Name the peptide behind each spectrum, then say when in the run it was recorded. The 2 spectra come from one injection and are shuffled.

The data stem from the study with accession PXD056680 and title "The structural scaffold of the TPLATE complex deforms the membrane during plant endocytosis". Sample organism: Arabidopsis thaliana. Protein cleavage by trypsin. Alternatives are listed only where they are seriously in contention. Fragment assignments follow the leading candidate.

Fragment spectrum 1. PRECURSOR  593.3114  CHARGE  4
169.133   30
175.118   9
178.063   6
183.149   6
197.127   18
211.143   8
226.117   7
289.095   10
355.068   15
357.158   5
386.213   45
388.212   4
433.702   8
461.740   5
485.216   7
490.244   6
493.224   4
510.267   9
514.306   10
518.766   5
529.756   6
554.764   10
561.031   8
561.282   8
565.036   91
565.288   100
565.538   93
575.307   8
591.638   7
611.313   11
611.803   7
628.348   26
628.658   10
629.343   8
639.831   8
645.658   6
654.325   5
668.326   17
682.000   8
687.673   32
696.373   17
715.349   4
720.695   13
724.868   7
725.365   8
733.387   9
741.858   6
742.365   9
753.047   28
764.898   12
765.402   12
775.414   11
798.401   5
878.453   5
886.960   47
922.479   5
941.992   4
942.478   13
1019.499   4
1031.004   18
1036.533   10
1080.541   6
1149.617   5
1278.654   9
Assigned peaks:
169.13  int PV-CO
175.12  y1
183.15  a2
197.13  int PV
211.14  b2
226.12  int QP
289.10  int C[Carbamidomethyl]Q
357.16  int PVC[Carbamidomethyl]
386.21  y3
388.21  y6(2+)
461.74  y7(2+)
485.22  int PVC[Carbamidomethyl]Q
490.24  b8(2+)
510.27  y12(3+)
514.31  y4
518.77  y8(2+)
565.04  y18(4+)
565.29  y18(4+) isotope
565.54  y18(4+) 2nd isotope
575.31  y9(2+)
591.64  y14(3+)
628.35  y5
639.83  y10(2+)
687.67  y16(3+)
696.37  y11(2+)
720.70  y17(3+)
724.87  b12(2+)
725.37  b12(2+) isotope
753.05  y18(3+)
764.90  y12(2+)
765.40  y12(2+) isotope
775.41  y6
798.40  b13(2+)
878.45  y14-NH3(2+)
886.96  y14(2+)
922.48  y7
941.99  y15-H2O(2+)
942.48  y15-NH3(2+)
1019.50  y8-NH3
1031.00  y16(2+)
1036.53  y8
1080.54  y17(2+)
1149.62  y9
1278.65  y10
Best candidate: IPVC[Carbamidomethyl]QPFHLELNFFNKPNR
Probability correct: 99%
RT (min): 136.9

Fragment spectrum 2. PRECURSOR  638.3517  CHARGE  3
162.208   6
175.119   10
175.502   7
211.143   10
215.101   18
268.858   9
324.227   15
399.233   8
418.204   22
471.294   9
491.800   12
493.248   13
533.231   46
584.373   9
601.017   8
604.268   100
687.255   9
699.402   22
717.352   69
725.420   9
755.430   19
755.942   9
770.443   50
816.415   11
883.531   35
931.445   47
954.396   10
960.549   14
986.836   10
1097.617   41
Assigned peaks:
175.12  y1
211.14  b2
215.10  int VD
324.23  b3
418.20  y3
471.29  b4
533.23  y4
584.37  b5
604.27  y5
699.40  b6
717.35  y6
770.44  b7
816.42  y7
883.53  b8
931.45  y8
1097.62  b10
Best candidate: PLIFLDALVDVLADENR
Probability correct: 99%
RT (min): 164.6